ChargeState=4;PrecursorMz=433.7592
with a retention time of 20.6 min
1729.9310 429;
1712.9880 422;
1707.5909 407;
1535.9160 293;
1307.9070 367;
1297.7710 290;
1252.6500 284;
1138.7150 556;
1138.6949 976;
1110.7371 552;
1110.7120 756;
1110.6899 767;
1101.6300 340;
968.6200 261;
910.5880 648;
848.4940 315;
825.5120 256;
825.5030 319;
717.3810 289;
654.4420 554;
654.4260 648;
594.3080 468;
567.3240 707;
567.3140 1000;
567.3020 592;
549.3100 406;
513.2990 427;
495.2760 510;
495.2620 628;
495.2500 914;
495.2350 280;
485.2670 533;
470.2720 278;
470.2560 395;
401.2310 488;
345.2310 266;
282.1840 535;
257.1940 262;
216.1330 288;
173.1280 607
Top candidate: SILRLAKADGIVSKNF
ID confidence: probable, 90%
Theoretical neutral mass: 1731.0043 Da; Error: +2.0 ppm; Matched intensity: 25%; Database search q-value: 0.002; Measured neutral mass: 1731.008 Da; Order taken from the database: S1-A6, K7-D9, S13-F16
Peak annotations: 173.1280 -> a2, 495.2620 -> y4, 513.2990 -> b10^2+, 594.3080 -> y5, 654.4260 -> b6, 968.6200 -> b9, 1110.6899 -> a11, 1138.6949 -> b11

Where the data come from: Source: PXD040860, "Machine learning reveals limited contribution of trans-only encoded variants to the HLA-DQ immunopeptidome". Taxonomy: Homo sapiens. Conditions of this sample: run type: fraction series; strain: IHW09075; material: HLA-homozygous B lymphoblastoid cells; medium: RPMI with 15% fetal bovine serum and sodium pyruvate; extract: HLA-DQ-bound peptides (SPVL3 antibody affinity eluate); fraction: RP-HPLC fraction 22. Digestion enzyme: none used. Acquisition instrument: TripleTOF 5600.